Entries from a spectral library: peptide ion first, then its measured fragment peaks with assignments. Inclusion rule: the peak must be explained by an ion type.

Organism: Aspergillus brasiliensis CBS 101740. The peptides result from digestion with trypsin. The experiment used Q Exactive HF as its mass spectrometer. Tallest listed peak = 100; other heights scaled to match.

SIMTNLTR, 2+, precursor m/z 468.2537
86.097 [55] = L/I immonium
104.053 [13] = M immonium
173.128 [100] = a2+
175.119 [36] = y1+
201.122 [24] = b2+
276.164 [6] = y2+
503.288 [9] = y4+
604.339 [20] = y5+
735.386 [43] = y6+
Confidence: 0.98

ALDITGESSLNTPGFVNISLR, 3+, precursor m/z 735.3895
155.082 [10] = int(PG)
157.133 [28] = a2+
159.075 [6] = int(TG)
173.128 [9] = int(SL-CO)
175.119 [13] = y1+
185.129 [20] = b2+
201.124 [18] = int(SL)
215.140 [8] = int(IT)
229.119 [8] = int(LD)
300.155 [38] = b3+
375.236 [14] = y3+
401.202 [7] = int(ITGE)
501.791 [29] = y9++
602.358 [21] = y5+
701.428 [18] = y6+
848.502 [13] = y7+
905.519 [25] = y8+
1002.573 [100] = y9+
1103.628 [8] = y10+
1199.648 [8] = y11-H2O+
1200.636 [9] = y11-NH3+
1217.670 [9] = y11+
Confidence: 0.99

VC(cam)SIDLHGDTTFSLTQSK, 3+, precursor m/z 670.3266
147.113 [28] = y1+
201.124 [36] = int(SI)
232.111 [33] = a2+
234.145 [45] = y2+
260.106 [39] = b2+
463.253 [48] = y4+
661.321 [77] = y12++
663.362 [37] = y6+
717.861 [38] = y13++
875.436 [47] = y16++
955.444 [39] = y17++
1184.565 [100] = y11+
1321.632 [37] = y12+
Confidence: 0.99